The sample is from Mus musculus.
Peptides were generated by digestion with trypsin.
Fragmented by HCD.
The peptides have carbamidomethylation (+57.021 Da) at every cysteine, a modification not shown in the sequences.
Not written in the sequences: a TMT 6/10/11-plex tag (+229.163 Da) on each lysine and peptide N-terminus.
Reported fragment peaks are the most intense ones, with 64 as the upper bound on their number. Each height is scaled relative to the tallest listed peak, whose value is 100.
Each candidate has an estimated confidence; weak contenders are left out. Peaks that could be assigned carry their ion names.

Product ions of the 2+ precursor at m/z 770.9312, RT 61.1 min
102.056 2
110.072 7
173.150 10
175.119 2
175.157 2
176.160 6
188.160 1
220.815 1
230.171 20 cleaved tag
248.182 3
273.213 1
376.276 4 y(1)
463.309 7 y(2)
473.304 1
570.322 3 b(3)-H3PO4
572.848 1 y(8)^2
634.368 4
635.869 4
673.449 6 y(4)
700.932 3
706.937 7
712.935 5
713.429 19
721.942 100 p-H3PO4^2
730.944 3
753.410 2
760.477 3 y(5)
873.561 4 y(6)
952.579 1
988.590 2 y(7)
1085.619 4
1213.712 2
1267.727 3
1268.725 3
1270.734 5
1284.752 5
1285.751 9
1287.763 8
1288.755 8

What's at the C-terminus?
Lysine, symbol K.

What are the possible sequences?
S(+79.97)RDLSPISK
Posterior probability: 0.99

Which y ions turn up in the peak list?
y1, y2, y4, y5, y6, y7 and y8.

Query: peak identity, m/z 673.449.
The peak at m/z 673.449 comes from y(4), that is, the last 4 residues (PISK), charge 1+.